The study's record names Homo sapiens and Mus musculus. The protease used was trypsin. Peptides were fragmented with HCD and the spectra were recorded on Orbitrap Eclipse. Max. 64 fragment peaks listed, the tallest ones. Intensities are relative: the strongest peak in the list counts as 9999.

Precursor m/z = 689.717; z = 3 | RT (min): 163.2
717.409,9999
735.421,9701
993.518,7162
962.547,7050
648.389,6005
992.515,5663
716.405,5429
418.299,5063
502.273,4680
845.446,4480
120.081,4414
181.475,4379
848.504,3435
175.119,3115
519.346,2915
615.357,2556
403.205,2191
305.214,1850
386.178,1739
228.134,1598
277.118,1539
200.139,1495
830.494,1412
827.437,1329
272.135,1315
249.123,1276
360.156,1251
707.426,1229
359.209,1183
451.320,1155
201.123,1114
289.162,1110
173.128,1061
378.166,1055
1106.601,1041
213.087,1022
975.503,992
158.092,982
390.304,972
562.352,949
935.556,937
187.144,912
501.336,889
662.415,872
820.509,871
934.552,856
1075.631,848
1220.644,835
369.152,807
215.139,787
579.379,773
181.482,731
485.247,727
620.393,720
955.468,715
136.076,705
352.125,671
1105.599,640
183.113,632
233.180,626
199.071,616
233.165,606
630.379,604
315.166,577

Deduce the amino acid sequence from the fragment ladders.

With a charge of 3+, the precursor at m/z 689.717 amounts to 2066.129 Da as a neutral molecule.

y series read C-terminus first; origin at water plus a proton (19.018):
y1 175.119: +156.101 = R
y2 289.162: +114.043 = N
y3 403.205: +114.043 = N
y4 502.273: +99.068 = V
y5 615.357: +113.084 = L/I
y6 716.405: +101.048 = T
y7 845.446: +129.041 = E
y8 992.515: +147.069 = F
y9 1105.599: +113.084 = L/I
Whole peptide (MH+) minus the last y ion: 961.54 = an unassigned stretch

The b-ion series, read from the N-terminus, with a start of 1.007 (one proton):
b1 418.299: +417.292 = L/I with the terminal +304.21
b2 519.346: +101.047 = T
b3 648.389: +129.043 = E
b4 735.421: +87.032 = S
b5 848.504: +113.083 = L/I
b6 962.547: +114.043 = N
b7 1075.631: +113.084 = L/I

Calculated mass 2066.133 Da; matched peptide (+304.21)-LTESLNIFETIVNNR. The masses do not tell L from I, so that choice is not read from the ladders.

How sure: 0.99
Fragment annotation: 717.409 [b4-H2O]; 735.421 [b4]; 962.547 [b6]; 648.389 [b3]; 992.515 [y8]; 716.405 [y6]; 418.299 [b1]; 502.273 [y4]; 845.446 [y7]; 120.081 [Imm-F]; 848.504 [b5]; 175.119 [y1]; 519.346 [b2]; 615.357 [y5]; 403.205 [y3]; 305.214 [whole tag]; 386.178 [y3-NH3]; 228.134 [int. LN]; 277.118 [int. FE]; 200.139 [int. LN-CO]; 830.494 [b5-H2O]; 827.437 [y7-H2O]; 272.135 [y2-NH3]; 249.123 [int. FE-CO]; 360.156 [int. FET-H2O]; 707.426 [a4]; 201.123 [int. SL]; 289.162 [y2]; 173.128 [int. SL-CO]; 378.166 [int. FET]; 158.092 [y1-NH3]; 390.304 [a1]; 935.556 [a6 iso1]; 187.144 [int. TI-CO]; 501.336 [b2-H2O]; 820.509 [a5]; 934.552 [a6]; 1075.631 [b7]; 215.139 [int. TI]; 485.247 [y4-NH3]; 620.393 [a3]; 1105.599 [y9]; 183.113 [int. SL-H2O]; 630.379 [b3-H2O]; 315.166 [int. SLN]